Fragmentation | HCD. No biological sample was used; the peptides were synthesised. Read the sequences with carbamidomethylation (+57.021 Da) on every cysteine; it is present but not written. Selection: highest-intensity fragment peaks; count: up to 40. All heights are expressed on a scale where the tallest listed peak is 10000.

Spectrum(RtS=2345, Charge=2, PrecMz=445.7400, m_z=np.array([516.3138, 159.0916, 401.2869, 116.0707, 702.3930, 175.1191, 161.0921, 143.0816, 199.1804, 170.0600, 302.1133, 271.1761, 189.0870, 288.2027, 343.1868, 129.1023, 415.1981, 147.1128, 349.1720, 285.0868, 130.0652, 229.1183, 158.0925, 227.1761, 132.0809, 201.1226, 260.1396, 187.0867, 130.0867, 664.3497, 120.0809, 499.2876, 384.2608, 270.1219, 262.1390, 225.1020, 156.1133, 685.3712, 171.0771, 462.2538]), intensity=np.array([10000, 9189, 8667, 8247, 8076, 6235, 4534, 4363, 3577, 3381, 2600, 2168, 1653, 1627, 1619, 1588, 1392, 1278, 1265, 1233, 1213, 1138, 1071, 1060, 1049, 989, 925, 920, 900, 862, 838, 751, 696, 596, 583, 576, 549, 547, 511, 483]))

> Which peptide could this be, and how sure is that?
STWDLIR [very high, 99%]

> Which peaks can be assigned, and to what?
y1-NH3: 158.09
imm W: 159.09
a2: 161.09
b2-H2O: 171.08
y1: 175.12
b2: 189.09
LI-CO internal: 199.18
DL-CO internal: 201.12
LI internal: 227.18
DL internal: 229.12
y2-NH3: 271.18
y2: 288.20
WD internal: 302.11
y5-NH3++: 343.19
y3-NH3: 384.26
y3: 401.29
WDL internal: 415.20
y4-NH3: 499.29
y4: 516.31
y5-NH3: 685.37
y5: 702.39

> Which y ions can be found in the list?
y1, y2, y3, y4 and y5.